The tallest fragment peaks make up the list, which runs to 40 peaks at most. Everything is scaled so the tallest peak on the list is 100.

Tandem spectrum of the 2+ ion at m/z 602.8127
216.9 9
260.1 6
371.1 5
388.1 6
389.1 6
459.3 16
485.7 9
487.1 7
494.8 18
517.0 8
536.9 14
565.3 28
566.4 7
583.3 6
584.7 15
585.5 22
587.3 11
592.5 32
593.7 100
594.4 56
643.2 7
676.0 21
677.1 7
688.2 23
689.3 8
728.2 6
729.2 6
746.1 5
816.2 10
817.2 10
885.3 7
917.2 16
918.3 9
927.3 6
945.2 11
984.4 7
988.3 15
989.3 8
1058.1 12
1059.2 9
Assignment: SEATQTQAQLK
Confidence in the match: 0.99
Modified residues: none | Elemental formula: C49H85N15O20 | Share of listed intensity explained: 55% | Cleavages seen: 9 of 10 | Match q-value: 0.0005
Fragment ions:
216.9 9 b2
260.1 6 y2
371.1 5 unknown
388.1 6 y3
389.1 6 unknown
459.3 16 y4 or y8^2+
485.7 9 y9-H2O^2+
487.1 7 unknown
494.8 18 y9^2+
517.0 8 b5
536.9 14 unknown
565.3 28 unknown
566.4 7 unknown
583.3 6 unknown
584.7 15 unknown
585.5 22 unknown
587.3 11 y5
592.5 32 unknown
593.7 100 prec-H2O^2+
594.4 56 unknown
643.2 7 unknown
676.0 21 unknown
677.1 7 unknown
688.2 23 y6
689.3 8 y6 isotope
728.2 6 b7-H2O
729.2 6 unknown
746.1 5 b7
816.2 10 y7
817.2 10 unknown
885.3 7 unknown
917.2 16 y8
918.3 9 y8 isotope
927.3 6 b9-H2O
945.2 11 b9
984.4 7 unknown
988.3 15 y9
989.3 8 y9 isotope
1058.1 12 b10
1059.2 9 b10 isotope

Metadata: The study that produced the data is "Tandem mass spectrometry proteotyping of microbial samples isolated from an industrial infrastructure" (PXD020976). Microbial isolates from water of two industrial radionuclide storage pools were cultured and identified by tandem mass spectrometry proteotyping (phylopeptidomics). Each isolate proteome was analysed to determine its taxonomy, with no experimental comparison between conditions. The protein sample was treated with trypsin for digestion. The spectra were recorded on LTQ Orbitrap. Low-resolution MS/MS; allow 0.5 m/z on fragment masses.